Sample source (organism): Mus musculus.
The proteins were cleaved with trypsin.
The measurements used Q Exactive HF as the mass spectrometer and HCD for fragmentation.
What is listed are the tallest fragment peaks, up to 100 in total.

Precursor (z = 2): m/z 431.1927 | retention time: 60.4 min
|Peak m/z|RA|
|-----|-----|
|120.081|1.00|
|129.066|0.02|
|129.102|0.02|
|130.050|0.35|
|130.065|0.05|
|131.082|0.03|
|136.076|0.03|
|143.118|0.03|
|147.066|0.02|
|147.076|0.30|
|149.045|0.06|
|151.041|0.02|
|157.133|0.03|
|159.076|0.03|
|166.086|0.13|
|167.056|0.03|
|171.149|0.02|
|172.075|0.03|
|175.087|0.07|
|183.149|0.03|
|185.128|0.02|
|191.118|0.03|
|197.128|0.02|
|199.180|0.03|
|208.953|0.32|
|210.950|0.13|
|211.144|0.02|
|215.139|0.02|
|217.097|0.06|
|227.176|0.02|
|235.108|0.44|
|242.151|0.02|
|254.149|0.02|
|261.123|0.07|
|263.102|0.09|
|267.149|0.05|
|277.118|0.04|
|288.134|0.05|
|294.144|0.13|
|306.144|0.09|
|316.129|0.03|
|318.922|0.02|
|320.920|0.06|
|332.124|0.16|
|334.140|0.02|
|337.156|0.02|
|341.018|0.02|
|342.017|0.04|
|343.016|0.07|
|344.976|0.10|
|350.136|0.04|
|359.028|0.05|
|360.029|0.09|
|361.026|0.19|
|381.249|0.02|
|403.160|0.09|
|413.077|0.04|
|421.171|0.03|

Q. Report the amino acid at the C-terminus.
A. Glutamine, written Q.

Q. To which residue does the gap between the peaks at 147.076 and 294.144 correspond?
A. Gap 147.068: phenylalanine (F), residue mass 147.068.

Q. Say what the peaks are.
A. imm F = 120.081; y1-18 = 129.066; y1-17 = 130.050; int. SA-28 = 131.082; y1 = 147.076; int. SA = 159.076; a2 = 235.108; b2 = 263.102; y2-17 = 277.118; int. FSA-18 = 288.134; y2 = 294.144; int. FSA = 306.144; b3-18 = 332.124; b3 = 350.136; b4-18 = 403.160; b4 = 421.171

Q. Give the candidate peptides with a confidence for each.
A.
1) DFSAFFQ, probability 0.95

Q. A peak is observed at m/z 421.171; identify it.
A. m/z 421.171 = b4; the first 4 residues (DFSA), charge 1+.

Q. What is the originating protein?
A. Mitochondrial proton/calcium exchanger protein (Letm1, Q9Z2I0), residues 284 to 290.

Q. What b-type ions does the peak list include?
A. b2, b3 and b4.

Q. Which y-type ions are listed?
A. y1 and y2.